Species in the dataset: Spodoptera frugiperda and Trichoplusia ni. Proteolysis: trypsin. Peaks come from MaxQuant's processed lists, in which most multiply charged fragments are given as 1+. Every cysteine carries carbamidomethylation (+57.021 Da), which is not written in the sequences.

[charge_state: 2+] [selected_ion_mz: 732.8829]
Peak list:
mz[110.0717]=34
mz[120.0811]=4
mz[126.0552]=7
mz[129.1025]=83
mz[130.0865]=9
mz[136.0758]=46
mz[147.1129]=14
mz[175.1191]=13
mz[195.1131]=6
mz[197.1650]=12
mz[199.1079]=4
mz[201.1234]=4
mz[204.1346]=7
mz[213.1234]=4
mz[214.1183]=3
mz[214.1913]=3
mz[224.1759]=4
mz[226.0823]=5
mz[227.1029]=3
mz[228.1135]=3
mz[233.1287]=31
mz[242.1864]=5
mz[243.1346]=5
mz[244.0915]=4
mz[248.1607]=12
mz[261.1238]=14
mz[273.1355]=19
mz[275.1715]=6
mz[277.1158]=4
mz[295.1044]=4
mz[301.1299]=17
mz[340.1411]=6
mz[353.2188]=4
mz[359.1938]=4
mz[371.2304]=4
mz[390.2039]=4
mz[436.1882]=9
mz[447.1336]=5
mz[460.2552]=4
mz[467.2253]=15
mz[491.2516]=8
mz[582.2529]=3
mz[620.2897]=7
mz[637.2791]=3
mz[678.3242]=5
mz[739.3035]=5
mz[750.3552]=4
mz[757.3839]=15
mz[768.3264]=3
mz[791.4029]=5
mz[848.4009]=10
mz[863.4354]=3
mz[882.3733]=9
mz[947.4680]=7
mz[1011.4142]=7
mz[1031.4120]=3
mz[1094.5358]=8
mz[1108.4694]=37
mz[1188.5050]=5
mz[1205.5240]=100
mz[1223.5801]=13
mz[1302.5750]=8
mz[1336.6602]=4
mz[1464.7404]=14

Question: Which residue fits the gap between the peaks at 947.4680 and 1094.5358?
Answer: Between the peaks lies a gap of 147.0678, matching phenylalanine (F), for which the residue mass is 147.0684.

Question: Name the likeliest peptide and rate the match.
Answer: KIEFVDIENETK (99%)

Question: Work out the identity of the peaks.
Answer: 120.0811 F immonium, 129.1025 y1-H2O, 130.0865 y1-NH3, 147.1129 y1, 214.1913 a2, 224.1759 b2-H2O, 242.1864 b2, 248.1607 y2, 353.2188 b3-H2O, 359.1938 y3-H2O, 371.2304 b3, 491.2516 y4, 620.2897 y5, 848.4009 y7, 947.4680 y8, 1094.5358 y9, 1223.5801 y10, 1336.6602 y11